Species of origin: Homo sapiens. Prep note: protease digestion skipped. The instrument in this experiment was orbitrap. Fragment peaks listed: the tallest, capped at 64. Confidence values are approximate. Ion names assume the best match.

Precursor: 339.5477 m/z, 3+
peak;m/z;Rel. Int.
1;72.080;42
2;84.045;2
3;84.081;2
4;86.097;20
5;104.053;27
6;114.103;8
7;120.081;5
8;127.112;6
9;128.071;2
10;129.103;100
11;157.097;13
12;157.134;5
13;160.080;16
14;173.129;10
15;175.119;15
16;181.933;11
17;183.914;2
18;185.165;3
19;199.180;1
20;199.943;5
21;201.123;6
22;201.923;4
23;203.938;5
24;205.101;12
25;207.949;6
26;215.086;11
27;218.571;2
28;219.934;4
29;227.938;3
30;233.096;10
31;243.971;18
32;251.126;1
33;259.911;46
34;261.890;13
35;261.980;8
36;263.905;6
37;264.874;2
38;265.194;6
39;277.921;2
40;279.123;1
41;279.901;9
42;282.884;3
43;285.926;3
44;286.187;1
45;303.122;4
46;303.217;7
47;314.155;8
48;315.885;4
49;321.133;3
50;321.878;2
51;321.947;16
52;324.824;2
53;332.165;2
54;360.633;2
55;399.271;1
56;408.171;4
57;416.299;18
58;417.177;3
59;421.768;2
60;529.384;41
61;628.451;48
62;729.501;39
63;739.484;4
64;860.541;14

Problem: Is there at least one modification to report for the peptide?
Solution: Negative.

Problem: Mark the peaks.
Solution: 175.119 (y1); 303.217 (y2); 416.299 (y3); 529.384 (y4); 265.194 (y4²⁺); 628.451 (y5); 729.501 (y6); 860.541 (y7); 157.097 (b2); 421.768 (b8²⁺); 286.187 (y2-NH3); 399.271 (y3-NH3); 129.103 (a2); 173.129 (int. TV-CO); 201.123 (int. TV); 205.101 (int. MT-CO); 215.086 (int. MT-H2O); 233.096 (int. MT); 314.155 (int. VMT-H2O); 332.165 (int. VMT); 72.080 (V immonium); 84.081 (K-NH3 immonium); 86.097 (L/I immonium); 104.053 (M immonium)

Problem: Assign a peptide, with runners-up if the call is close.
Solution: {"GVMTVLIKR": "99%"}

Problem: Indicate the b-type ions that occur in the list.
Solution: b2 and b8.

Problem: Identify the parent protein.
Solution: Heat shock cognate 71 kDa protein (HSPA8, P11142), residues 408 to 416.

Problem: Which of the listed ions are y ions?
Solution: y1, y2, y3, y4, y5, y6 and y7.

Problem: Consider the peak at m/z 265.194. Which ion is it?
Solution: The ion observed at m/z 265.194 is y4²⁺. It represents the last 4 residues (LIKR), charge 2+.